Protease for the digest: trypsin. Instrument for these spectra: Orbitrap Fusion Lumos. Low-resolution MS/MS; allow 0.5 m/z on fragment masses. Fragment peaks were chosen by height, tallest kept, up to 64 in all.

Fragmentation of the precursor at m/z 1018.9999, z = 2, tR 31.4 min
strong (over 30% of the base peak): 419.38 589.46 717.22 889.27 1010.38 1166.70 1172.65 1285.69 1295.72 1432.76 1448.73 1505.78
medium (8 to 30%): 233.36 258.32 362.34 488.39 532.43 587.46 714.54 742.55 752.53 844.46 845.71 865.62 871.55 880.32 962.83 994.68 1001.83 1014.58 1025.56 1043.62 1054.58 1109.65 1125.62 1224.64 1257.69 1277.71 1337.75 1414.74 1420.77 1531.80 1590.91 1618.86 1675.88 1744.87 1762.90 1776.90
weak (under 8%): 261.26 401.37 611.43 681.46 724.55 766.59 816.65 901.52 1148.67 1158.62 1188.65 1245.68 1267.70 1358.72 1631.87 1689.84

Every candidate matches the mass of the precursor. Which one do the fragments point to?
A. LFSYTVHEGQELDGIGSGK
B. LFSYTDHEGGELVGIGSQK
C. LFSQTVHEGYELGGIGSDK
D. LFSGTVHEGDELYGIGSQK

Candidate D.

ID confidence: 99%
Identified fragments: y13 (1432.76) | y11 (1166.70) | y12 (1295.72) | y6 (589.46) | b12 (1285.69) | y13 2+ (717.22) | b14 (1505.78) | b11 (1172.65) | y4 (419.38) | precursor-H2O 2+ (1010.38) | b13 (1448.73) | y17 2+ (889.27) | y7 (752.53) | b8 (871.55) | b15 (1618.86) | b7 (742.55) | y9 (994.68) | b10 (1043.62) | y14 (1531.80) | y13-H2O (1414.74) | y17 (1776.90) | y16 2+ (845.71) | y8 (865.62) | y12-H2O (1277.71) | y18 2+ (962.83) | b16 (1675.88) | a7 (714.54) | y5 (532.43) | b6-H2O (587.46) | a12 (1257.69) | y3 (362.34) | a15 (1590.91) | a13 (1420.77) | b10-H2O (1025.56) | a2 (233.36) | b17-H2O (1744.87) | y2-NH3 (258.32) | b5-H2O (488.39) | y10 (1109.65) | b17 (1762.90) | b12-H2O (1267.70) | y14 2+ (766.59) | y16 (1689.84) | y11-H2O (1148.67) | y4-H2O (401.37) | b2 (261.26) | b7-H2O (724.55)